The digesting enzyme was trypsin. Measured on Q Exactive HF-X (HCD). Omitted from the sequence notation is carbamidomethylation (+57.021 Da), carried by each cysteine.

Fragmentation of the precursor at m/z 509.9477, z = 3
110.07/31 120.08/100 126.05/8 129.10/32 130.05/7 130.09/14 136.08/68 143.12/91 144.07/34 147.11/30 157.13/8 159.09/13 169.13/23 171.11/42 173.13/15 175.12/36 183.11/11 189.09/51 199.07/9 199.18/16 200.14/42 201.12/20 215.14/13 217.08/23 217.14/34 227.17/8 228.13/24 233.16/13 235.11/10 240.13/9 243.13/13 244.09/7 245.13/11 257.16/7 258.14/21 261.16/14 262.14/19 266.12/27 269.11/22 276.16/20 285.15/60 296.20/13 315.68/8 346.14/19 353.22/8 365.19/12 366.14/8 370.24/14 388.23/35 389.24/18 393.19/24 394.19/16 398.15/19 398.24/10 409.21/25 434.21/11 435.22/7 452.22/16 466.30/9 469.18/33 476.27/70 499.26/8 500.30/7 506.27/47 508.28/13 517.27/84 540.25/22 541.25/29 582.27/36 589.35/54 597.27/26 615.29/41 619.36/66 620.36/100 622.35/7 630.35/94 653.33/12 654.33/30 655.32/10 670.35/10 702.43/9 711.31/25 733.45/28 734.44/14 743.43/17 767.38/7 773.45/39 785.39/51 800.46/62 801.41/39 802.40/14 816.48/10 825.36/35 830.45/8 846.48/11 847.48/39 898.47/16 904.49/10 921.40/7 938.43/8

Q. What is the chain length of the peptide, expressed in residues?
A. 13 residues long.

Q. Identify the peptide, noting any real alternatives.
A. HQVSYLGLLENVR - 99%

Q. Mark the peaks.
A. 110.07 -> immonium H | 136.08 -> immonium Y | 175.12 -> y1 | 257.16 -> y2-NH3 | 266.12 -> b2 | 315.68 -> y5 2+ | 365.19 -> b3 | 388.23 -> y3 | 434.21 -> b4-H2O | 452.22 -> b4 | 499.26 -> y4-H2O | 517.27 -> y4 | 597.27 -> b5-H2O | 615.29 -> b5 | 630.35 -> y5 | 743.43 -> y6 | 767.38 -> b7-H2O | 785.39 -> b7 | 800.46 -> y7 | 898.47 -> b8

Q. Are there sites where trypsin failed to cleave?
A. It has none.

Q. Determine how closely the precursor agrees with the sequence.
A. m/z calculated: 509.9475. Resulting error: +0.5 ppm.

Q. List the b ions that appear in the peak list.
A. b2, b3, b4, b5, b7 and b8.

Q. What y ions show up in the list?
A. y1, y3, y4, y5, y6 and y7.